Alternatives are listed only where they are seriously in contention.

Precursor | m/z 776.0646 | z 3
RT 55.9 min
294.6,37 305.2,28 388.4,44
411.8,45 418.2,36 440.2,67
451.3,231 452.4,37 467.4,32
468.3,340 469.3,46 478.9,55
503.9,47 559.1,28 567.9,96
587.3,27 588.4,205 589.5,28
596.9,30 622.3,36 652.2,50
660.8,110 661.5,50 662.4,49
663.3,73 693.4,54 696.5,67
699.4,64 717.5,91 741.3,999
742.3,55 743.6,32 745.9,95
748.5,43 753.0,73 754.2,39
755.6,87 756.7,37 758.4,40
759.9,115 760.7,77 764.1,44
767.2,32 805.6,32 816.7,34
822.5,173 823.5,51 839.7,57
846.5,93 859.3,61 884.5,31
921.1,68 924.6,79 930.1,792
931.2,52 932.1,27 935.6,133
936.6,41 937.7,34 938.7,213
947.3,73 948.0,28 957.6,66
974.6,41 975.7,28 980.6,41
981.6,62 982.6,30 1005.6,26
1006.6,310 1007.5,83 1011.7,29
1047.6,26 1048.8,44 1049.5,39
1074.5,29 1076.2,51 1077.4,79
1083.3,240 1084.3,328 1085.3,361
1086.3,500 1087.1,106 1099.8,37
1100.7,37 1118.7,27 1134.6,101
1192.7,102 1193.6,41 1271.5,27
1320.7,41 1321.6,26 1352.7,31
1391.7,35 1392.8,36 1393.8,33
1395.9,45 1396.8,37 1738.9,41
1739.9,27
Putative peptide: (tmtpro)-YPGAELAWC(cam)QEEHK(tmtpro)
How sure: 99%
Modifications: a TMTpro tag on the N-terminus, carbamidomethylation on C9 and a TMTpro tag on K14; Chemical formula: C92[13C]14H158N22[15N]4O30S; Calculated monoisotopic mass: 2325.1709 Da; Share of listed intensity explained: 54%; Bond coverage: 12 of 13; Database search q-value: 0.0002; Neutral mass: 2325.172 Da
Peaks accounted for: 741.3 b10++, 930.1 y13++, 468.3 b1, 1006.6 b7, 451.3 y1, 938.7 b13++, 588.4 y2, 822.5 b5, 935.6 b6, 660.8 y7++, 1192.7 b8, 1134.6 y6, 567.9 y6++, 846.5 y4, 717.5 y3, 1007.5 b7 isotope, 753.0 y9++, 696.5 y8++, 957.6 y5-NH3, 693.4 b4, 823.5 b5 isotope, 503.9 b7++, 469.3 b1 isotope, 936.6 b6 isotope, 1320.7 y7, 1738.9 b12, 974.6 y5, 1193.6 b8 isotope, 452.4 y1 isotope, 1392.8 y8 isotope, 622.3 b3, 1391.7 y8, 1352.7 b9, 596.9 b8++, 589.5 y2 isotope, 975.7 y5 isotope, 1739.9 b12 isotope, 1321.6 y7 isotope

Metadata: Species: Homo sapiens. Sample details: material: retina (macular punch inferior to fovea); mixed in multiplex: post-mortem interval 12 h and 18 h, 7 donors; fraction: high pH fraction 27% acetonitrile. Protease for the digest: trypsin. Setup: Orbitrap Eclipse, CID. Fragment m/z values are accurate only to about 0.5.